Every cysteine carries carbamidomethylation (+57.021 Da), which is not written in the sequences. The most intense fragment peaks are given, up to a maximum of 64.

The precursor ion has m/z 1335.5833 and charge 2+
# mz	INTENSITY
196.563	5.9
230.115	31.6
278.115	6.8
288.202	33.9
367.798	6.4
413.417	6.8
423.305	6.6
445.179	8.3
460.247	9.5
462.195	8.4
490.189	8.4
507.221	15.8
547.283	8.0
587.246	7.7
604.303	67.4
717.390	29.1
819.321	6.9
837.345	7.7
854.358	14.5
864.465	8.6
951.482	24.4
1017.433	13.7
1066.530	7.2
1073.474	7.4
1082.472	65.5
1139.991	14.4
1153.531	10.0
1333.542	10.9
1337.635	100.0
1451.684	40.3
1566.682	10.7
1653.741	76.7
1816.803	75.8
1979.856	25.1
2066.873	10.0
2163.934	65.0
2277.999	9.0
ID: SAAYNPSYYSDNPSSDSFLGSGDLR (confident, 99%)
PTMs: none
Molecular formula: C115H164N30O44
Mass error: +0.1 ppm
Bonds covered: 18 of 24
Organism: Homo sapiens
Precursor neutral mass: 2669.152 Da
Residues whose order the peaks leave open: S1-A3, P6-S7, P13-S14, G22-D23, L24-R25
Peak annotations: 230.115 b3, 278.115 internal YN, 288.202 y2, 460.247 y4, 462.195 internal YNPS, 490.189 b5-NH3, 507.221 b5, 547.283 y5, 587.246 b6-NH3, 604.303 y6, 717.390 y7, 837.345 b8-NH3, 854.358 b8, 864.465 y8, 951.482 y9, 1017.433 b9, 1066.530 y10, 1073.474 y20-H2O++, 1082.472 y20++, 1153.531 y11, 1333.542 b12, 1337.635 y13, 1451.684 y14, 1566.682 y15, 1653.741 y16, 1816.803 y17, 1979.856 y18, 2066.873 b19, 2163.934 y20, 2277.999 y21

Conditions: Organism(s): Homo sapiens. Sample details: strain: U2OS; extract: His10-SUMO-2 conjugate purification (denaturing). Digestion protease: trypsin. Fragmentation was done with HCD.